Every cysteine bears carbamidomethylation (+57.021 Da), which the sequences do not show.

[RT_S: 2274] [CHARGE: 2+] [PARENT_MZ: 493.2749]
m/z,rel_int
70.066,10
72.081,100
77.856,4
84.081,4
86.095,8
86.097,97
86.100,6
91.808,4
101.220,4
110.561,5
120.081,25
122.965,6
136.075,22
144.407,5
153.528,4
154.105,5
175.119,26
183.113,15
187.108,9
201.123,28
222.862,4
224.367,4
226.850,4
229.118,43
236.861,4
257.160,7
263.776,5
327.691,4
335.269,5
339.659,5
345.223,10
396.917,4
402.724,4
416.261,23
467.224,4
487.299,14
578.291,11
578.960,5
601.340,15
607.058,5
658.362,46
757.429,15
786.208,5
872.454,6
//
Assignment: LDVGNAAAVR
ID confidence: near certain, 99%
Modified residues: none | Elemental formula: C41H72N14O14 | Calculated monoisotopic mass: 984.5352 Da | Precursor error: +0.0 ppm | Explained intensity: 67% | Bonds covered: 8 of 9 | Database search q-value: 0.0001 | From protein: Serpin peptidase inhibitor, clade A (alpha-1 antiproteinase, antitrypsin), member 1 (SERPINA4, A0A671VHN9) | Position in protein: 158-167 | Precursor neutral mass: 984.535 Da | Stretches of unproven order: A8-V9
Peak identities: 72.081 -> imm(V); 86.097 -> imm(L/I); 658.362 -> y(7); 229.118 -> b(2); 201.123 -> a(2); 175.119 -> y(1); 416.261 -> y(4); 757.429 -> y(8); 601.340 -> y(6); 487.299 -> y(5); 345.223 -> y(3); 257.160 -> y(2)-NH3; 872.454 -> y(9)

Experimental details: The sample was obtained from Sparus aurata. Experimental condition: material: liver; trial: net handling; time: 45 days. Protease used: trypsin. Spectrometer: Q Exactive.